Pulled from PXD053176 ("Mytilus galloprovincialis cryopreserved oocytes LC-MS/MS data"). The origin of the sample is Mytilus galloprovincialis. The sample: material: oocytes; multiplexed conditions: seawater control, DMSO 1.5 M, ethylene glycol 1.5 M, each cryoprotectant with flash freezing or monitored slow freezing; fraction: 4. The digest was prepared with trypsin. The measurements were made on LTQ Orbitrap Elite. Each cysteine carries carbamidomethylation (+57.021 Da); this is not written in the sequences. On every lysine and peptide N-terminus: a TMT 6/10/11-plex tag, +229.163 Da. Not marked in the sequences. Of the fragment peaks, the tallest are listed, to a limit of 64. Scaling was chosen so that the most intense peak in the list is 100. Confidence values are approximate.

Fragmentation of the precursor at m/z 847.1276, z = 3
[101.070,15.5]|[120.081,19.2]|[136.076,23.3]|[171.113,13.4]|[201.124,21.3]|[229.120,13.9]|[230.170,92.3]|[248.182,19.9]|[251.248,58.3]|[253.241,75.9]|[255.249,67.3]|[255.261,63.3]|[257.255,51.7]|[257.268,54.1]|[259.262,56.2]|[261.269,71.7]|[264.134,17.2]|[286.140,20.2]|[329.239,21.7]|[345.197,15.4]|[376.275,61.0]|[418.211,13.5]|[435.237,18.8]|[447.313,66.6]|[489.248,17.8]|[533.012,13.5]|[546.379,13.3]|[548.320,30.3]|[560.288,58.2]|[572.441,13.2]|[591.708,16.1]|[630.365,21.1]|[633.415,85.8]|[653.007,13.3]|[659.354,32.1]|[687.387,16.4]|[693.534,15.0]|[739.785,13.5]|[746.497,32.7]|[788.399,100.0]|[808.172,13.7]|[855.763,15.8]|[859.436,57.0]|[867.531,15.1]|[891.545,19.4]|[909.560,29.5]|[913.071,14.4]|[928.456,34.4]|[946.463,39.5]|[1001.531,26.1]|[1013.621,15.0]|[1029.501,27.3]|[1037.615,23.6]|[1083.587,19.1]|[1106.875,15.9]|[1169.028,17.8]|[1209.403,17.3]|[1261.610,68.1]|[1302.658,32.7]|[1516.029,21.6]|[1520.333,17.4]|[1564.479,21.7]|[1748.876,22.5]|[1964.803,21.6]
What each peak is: 101.070 -> immonium Q | 136.076 -> immonium Y | 230.170 -> intact tag | 286.140 -> internal-DLG | 376.275 -> y_1 | 447.313 -> y_2 | 546.379 -> y_3 | 560.288 -> b_3 | 633.415 -> y_4 | 659.354 -> b_4 | 746.497 -> y_5 | 788.399 -> b_5 | 859.436 -> b_6 | 891.545 -> y_6-H2O | 909.560 -> y_6 | 928.456 -> b_7-H2O | 946.463 -> b_7 | 1029.501 -> b_8-H2O | 1037.615 -> y_7 | 1261.610 -> b_10
Top hit: SNEVEASTVDLGAQYISVAK
Estimated confidence: 0.99
Formula: C105[13C]8H185N25[15N]2O38
Theoretical neutral mass: 2538.3583 Da
Bond coverage: 13 of 19
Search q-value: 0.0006
Source protein: Renalase (MGAL_10B077864, A0A8B6GXF7)
Protein positions: 52-71
Organism: Mytilus galloprovincialis
Observed mass: 2538.361 Da
Order taken from the database: S1-E3, T8-D10, L11-A13